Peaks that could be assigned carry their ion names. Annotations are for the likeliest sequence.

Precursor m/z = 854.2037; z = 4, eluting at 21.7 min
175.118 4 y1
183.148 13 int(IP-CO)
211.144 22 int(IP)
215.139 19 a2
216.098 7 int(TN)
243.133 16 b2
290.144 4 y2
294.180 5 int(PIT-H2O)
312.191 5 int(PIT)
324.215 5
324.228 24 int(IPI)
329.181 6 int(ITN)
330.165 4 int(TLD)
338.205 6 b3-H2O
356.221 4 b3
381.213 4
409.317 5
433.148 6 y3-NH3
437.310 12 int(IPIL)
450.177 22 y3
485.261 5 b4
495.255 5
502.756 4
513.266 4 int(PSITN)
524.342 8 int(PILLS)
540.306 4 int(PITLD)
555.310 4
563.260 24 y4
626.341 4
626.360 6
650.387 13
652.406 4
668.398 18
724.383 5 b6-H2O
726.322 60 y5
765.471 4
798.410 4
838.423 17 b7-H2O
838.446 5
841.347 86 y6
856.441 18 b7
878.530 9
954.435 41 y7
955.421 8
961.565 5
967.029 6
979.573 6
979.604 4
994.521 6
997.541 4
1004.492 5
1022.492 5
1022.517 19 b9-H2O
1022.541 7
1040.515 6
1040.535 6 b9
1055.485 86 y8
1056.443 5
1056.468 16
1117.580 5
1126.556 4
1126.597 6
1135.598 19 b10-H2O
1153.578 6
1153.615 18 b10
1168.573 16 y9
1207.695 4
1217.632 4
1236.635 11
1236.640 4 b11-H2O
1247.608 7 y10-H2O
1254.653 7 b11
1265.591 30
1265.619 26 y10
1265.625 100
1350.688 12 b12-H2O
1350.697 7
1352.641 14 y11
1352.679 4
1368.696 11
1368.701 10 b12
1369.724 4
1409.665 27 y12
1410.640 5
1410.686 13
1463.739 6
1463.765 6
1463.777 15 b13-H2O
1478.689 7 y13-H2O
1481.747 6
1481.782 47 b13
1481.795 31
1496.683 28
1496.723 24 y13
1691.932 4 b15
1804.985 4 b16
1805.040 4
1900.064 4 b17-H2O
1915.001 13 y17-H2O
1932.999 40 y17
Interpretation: EIIEKENPSITNIPILLSGSPITLDYLC(cam)DR
Match probability: 0.99
Calculated mass: 3412.7800 Da | Intensity explained: 65% | Bond coverage: 24 of 29 | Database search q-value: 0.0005 | Order taken from the database: E1-I2, K5-N7, P8-S9, P14-I15

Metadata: The proteins were cleaved with trypsin. Recorded on TripleTOF 5600.